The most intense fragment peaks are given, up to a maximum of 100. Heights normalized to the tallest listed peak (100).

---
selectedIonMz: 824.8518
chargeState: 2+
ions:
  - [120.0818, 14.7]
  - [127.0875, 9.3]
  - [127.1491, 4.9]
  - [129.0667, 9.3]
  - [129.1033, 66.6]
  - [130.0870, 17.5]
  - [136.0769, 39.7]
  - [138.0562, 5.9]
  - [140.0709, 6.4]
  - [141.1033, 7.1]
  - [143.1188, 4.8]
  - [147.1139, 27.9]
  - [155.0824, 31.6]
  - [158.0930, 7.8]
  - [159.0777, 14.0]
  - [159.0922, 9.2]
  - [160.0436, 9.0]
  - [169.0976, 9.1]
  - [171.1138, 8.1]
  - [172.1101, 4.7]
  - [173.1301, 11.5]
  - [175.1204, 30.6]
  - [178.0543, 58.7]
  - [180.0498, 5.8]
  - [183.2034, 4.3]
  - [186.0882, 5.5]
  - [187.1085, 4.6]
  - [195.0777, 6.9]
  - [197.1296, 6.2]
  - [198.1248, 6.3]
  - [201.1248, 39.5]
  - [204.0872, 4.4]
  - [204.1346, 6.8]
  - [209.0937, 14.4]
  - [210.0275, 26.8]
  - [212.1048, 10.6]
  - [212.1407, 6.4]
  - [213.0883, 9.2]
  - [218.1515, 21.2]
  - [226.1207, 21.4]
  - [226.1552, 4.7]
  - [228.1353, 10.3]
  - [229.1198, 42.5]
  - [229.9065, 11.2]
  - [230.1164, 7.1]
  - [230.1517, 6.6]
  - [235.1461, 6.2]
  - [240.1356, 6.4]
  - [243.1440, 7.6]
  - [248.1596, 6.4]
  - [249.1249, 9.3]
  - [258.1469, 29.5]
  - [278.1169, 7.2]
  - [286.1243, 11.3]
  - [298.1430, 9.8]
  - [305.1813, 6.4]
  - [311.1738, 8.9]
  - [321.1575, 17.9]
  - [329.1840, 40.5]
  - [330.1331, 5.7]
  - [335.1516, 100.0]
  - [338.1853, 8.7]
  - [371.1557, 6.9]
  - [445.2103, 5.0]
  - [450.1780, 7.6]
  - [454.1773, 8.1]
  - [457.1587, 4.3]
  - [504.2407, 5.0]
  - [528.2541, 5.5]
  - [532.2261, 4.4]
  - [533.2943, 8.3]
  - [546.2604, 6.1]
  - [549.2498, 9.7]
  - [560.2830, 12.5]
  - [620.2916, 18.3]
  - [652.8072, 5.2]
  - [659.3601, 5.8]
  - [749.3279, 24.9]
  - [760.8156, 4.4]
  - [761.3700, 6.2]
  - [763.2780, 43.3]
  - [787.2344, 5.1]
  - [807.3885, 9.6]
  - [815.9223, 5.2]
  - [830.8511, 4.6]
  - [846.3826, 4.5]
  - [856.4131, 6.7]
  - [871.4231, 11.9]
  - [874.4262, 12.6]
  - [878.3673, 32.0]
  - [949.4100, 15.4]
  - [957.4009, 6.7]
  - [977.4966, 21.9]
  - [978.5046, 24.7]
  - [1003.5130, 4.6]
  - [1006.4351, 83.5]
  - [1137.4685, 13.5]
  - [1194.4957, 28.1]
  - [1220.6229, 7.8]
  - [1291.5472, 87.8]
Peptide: VEEPGMGAEEAVDC(+57.02)R
Posterior probability: 0.99
Also possible: none in contention
Elemental formula: C65H105N19O27S2; Error: +1.3 ppm; Explained intensity: 36%; Backbone bonds with an ion: 13 of 14; From protein: Neurogenic locus notch homolog protein 3 (NOTCH3, Q9UM47); Location: 1734-1748; Precursor neutral mass: 1647.689 Da; Order not fixed by the main ion series: V1-E2
Assignments: 335.1516 -> y2 | 1291.5472 -> y12 | 1006.4351 -> y9 | 229.1198 -> b2 | 201.1248 -> a2 | 878.3673 -> y7 | 175.1204 -> y1 | 1194.4957 -> y11 | 749.3279 -> y6 | 620.2916 -> y5 | 949.4100 -> y8 | 1137.4685 -> y10 | 286.1243 -> int PGM | 549.2498 -> y4 | 158.0930 -> y1-17 | 450.1780 -> y3 | 330.1331 -> int AEE | 532.2261 -> y4-17

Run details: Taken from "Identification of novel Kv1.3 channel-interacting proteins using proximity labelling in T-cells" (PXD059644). Derived from Homo sapiens. Experimental condition: strain: Jurkat clone E6-1; material: cells; medium: RPMI-1640 with 10% FBS. Digestion enzyme: trypsin. Spectrometer: Q Exactive. Multiply charged fragments may be listed at their singly charged m/z, since the data were charge-deconvoluted.